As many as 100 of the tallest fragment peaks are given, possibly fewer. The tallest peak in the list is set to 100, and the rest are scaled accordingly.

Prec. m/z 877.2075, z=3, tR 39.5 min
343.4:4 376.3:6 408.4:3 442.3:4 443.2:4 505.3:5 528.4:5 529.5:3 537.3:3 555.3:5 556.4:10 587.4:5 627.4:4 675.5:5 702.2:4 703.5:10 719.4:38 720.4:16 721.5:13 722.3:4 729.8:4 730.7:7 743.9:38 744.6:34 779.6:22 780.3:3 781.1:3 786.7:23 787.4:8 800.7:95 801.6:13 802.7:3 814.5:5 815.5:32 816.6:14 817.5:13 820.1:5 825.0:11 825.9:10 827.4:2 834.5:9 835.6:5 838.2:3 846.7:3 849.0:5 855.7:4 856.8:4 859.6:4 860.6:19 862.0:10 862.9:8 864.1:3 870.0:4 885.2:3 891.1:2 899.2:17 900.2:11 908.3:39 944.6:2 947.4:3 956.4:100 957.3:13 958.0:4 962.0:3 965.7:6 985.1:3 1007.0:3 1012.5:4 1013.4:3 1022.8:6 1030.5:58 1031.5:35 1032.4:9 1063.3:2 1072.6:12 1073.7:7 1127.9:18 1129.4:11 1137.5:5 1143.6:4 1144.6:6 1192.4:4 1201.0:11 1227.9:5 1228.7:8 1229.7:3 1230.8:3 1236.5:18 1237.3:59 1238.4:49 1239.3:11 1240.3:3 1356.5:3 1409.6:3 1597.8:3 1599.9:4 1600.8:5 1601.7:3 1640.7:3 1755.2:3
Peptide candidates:
  (+229.16)-K(+229.16)IDQEGK(+229.16)IPVDTLEK(+229.16) 0.99
Formula: C107[13C]16H209N23[15N]4O34 | Theoretical neutral mass: 2628.5873 Da | Intensity explained: 51% | Species: Mus musculus | Order not shown by the fragments: Q4-E5, P9-V10, T12-L13
Assigned peaks: y1 = 376.3 | y2 = 505.3 | b6-H2O^2 = 556.4 | b1 = 587.4 | y4 = 719.4 | y4 iso1 = 720.4 | b7^2 = 743.9 | y10^2 = 779.6 | b8^2 = 800.7 | b3 = 815.5 | b3 iso1 = 816.6 | y5 = 834.5 | y5 iso1 = 835.6 | y12^2 = 908.3 | b11^2 = 956.4 | y13^2 = 965.7 | y7 = 1030.5 | y7 iso1 = 1031.5 | b13^2 = 1063.3 | b5 = 1072.6 | b5 iso1 = 1073.7 | b14^2 = 1127.9 | b6 = 1129.4 | y8 = 1143.6 | b8 = 1599.9 | b8 iso1 = 1600.8

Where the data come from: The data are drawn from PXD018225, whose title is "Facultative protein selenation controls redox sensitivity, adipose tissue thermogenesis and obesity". Derived from Mus musculus. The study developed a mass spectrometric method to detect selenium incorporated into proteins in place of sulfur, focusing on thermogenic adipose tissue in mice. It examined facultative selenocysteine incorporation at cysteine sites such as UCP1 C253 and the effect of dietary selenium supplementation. The sample was digested using trypsin. The measurements used LTQ Orbitrap Velos as the mass spectrometer and CID for fragmentation. Low-resolution MS/MS; allow 0.5 m/z on fragment masses.